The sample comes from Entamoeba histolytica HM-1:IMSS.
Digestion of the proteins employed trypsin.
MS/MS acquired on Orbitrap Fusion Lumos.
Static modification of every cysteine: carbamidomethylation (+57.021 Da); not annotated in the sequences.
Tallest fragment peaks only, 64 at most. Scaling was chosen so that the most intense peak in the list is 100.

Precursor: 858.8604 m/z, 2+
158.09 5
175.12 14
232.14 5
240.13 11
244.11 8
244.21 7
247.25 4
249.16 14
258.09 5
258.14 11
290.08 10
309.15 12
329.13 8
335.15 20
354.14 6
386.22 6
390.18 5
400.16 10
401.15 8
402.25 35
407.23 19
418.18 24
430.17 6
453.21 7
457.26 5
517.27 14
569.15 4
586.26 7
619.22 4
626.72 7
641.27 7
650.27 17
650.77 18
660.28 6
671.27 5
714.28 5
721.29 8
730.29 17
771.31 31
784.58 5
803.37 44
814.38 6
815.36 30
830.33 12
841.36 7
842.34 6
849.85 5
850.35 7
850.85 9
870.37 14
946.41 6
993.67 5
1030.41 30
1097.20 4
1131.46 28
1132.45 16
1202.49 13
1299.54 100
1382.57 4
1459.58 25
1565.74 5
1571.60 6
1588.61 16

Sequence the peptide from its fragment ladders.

At charge 2+, a precursor m/z of 858.8604 gives a neutral mass of 1715.706 Da.

y ions in order from the C-terminus, measured from water plus a proton (19.018):
y1 175.12: +156.10 = R
y2 335.15: +160.03 = C(+57.02)
y? 714.28: +379.13 = residues not identified by this step
y? 771.31: +57.03 = G
y? 870.37: +99.06 = V
y? 1030.41: +160.04 = C(+57.02)
y? 1131.46: +101.05 = T
y? 1202.49: +71.03 = A
y? 1299.54: +97.05 = P
y? 1459.58: +160.04 = C(+57.02)
y? 1588.61: +129.03 = E
How far from the last y ion to MH+? 128.10 = K

For the b series, read from the N-terminus and start from a proton (1.007):
b2 258.14: +257.13 = tentatively A + W, or E + K, or R + T, order unknown
b3 418.18: +160.04 = C(+57.02)
b5 586.26: +168.08 = tentatively A + P, order unknown
b? 946.41: +360.15 = residues not identified by this step
b? 1382.57: +436.16 = residues not identified by this step
What is left from the last b ion to MH+ less water: 316.13 = tentatively C(+57.02) + R, order unknown

These steps get as far as KECPATCVG[379.13 Da]CR, leaving the gaps open.

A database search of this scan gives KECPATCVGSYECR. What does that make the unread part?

379.13 Da is SYE, whose residues add up to 379.138.
Total: 1715.707 Da calculated, 1715.706 Da from the precursor.

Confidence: 99%
Fragment ions:
y1-NH3: 158.09
y1: 175.12
b2-H2O: 240.13
int. CP: 258.09
b2: 258.14
int. EC: 290.08
int. CPA: 329.13
y2: 335.15
a3: 390.18
b3-H2O: 400.16
b3-NH3: 401.15
b3: 418.18
int. CPAT: 430.17
b5: 586.26
y11-H2O²⁺: 641.27
y11²⁺: 650.27
y11²⁺ isotope: 650.77
y5: 714.28
y12-H2O²⁺: 721.29
y12²⁺: 730.29
y6: 771.31
parent-H2O²⁺: 849.85
parent-NH3²⁺: 850.35
y7: 870.37
b8: 946.41
y8: 1030.41
y9: 1131.46
y10: 1202.49
y11: 1299.54
b12: 1382.57
y12: 1459.58
y13-NH3: 1571.60
y13: 1588.61